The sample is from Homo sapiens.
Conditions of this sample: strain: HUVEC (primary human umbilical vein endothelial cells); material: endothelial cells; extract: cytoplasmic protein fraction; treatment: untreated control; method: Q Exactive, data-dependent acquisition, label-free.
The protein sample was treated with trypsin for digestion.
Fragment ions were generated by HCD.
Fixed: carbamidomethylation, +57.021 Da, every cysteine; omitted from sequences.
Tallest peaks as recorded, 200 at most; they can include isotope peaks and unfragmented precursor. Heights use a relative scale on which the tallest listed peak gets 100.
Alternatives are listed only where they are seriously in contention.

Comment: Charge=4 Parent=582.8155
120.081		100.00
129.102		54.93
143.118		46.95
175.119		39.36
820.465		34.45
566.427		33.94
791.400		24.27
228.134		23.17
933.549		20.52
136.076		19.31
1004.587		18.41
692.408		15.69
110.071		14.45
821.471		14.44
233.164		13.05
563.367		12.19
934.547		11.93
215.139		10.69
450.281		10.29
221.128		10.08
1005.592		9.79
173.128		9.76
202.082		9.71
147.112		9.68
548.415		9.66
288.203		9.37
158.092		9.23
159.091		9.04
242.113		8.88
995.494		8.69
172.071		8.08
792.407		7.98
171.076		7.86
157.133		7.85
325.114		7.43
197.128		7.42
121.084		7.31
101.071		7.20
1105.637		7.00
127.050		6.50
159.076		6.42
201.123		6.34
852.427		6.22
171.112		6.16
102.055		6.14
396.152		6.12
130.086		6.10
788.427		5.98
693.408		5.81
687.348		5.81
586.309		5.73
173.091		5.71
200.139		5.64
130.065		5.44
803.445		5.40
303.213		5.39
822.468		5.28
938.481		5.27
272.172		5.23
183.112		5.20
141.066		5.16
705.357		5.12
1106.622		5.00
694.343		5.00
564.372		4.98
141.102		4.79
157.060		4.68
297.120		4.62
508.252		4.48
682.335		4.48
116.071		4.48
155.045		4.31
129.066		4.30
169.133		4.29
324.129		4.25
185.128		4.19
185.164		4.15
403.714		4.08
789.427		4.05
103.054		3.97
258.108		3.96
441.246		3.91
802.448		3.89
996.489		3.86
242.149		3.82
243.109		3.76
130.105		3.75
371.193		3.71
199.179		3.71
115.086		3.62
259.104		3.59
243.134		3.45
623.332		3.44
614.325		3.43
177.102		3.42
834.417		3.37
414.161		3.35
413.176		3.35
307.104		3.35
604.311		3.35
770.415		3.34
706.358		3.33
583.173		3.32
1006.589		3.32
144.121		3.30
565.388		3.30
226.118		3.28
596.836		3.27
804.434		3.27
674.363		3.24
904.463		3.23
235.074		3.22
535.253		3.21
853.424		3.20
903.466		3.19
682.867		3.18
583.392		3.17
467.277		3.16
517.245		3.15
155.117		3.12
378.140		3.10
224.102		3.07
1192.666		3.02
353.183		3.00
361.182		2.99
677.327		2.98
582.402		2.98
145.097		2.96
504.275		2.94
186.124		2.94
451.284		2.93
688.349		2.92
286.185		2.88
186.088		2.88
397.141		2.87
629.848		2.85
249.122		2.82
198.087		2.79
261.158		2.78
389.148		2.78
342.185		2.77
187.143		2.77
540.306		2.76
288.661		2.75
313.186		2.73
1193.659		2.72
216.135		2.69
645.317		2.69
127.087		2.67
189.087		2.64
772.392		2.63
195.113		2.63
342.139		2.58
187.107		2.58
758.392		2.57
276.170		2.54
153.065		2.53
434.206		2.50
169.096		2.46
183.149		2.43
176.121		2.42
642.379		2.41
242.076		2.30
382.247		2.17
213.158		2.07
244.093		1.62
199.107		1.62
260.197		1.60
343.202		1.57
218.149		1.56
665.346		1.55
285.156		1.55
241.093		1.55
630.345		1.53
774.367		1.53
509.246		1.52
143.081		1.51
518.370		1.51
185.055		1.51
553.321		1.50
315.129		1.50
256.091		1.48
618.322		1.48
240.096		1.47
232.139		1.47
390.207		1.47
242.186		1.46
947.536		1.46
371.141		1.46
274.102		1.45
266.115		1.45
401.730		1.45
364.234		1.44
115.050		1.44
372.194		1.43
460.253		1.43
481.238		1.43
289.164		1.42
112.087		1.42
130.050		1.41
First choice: GLKMSSTFIGNSTAIQELFKR, 0.55; GLKM[+15.9949]SATFIGNSTAIQELFKR, 0.15; GLKM[+15.9949]ASTFIGNSTAIQELFKR, 0.15
More than one peptide fits the precursor and some of the fragments.
Peak identities (first sequence): 120.08 is imm. F, 143.12 is a2, 175.12 is y1, 820.47 is y6, 933.55 is y7, 1004.59 is y8, 692.41 is y5, 821.47 is y6 isotope, 233.16 is FI-CO internal, 563.37 is y4, 934.55 is y7 isotope, 215.14 is EL-CO internal, 450.28 is y3, 221.13 is TF-CO internal, 1005.59 is y8 isotope, 202.08 is NS internal, 158.09 is y1-NH3, 172.07 is GN internal, 171.08 is ST-H2O internal, 157.13 is AI-CO internal, 121.08 is imm. F isotope, 101.07 is imm. Q, 1105.64 is y9, 852.43 is b8, 171.11 is b2, 102.06 is imm. E, 693.41 is y5 isotope, 687.35 is b7-H2O, 173.09 is TA internal, 803.45 is y6-NH3, 303.21 is y2, 822.47 is y6 2nd isotope, 705.36 is b7, 564.37 is y4 isotope, 141.10 is b3-H2O++, 185.13 is AI internal, 258.11 is QE internal, 802.45 is y6-H2O, 242.15 is IQ internal, 371.19 is IQE internal, 259.10 is GNS internal, 243.13 is EL internal, 834.42 is b8-H2O, 604.31 is b6, 706.36 is b7 isotope, 1006.59 is y8 2nd isotope, 144.12 is a2 isotope, 596.84 is y10++, 853.42 is b8 isotope, 467.28 is y7++, 1192.67 is y10, 353.18 is b7++, 145.10 is TA-CO internal, 451.28 is y3 isotope, 688.35 is b7-H2O isotope, 286.19 is y2-NH3, 249.12 is TF internal, 261.16 is FI internal, 313.19 is AIQ internal, 1193.66 is y10 isotope, 189.09 is ST internal, 276.17 is FK internal, 434.21 is KMSS internal, 176.12 is y1 isotope, 285.16 is IGN internal, 241.09 is GNS-H2O internal, 553.32 is y9++, 240.10 is QE-H2O internal, 242.19 is LK internal, 401.73 is y6-H2O++, 372.19 is IQE internal isotope, 112.09 is imm. R-NH3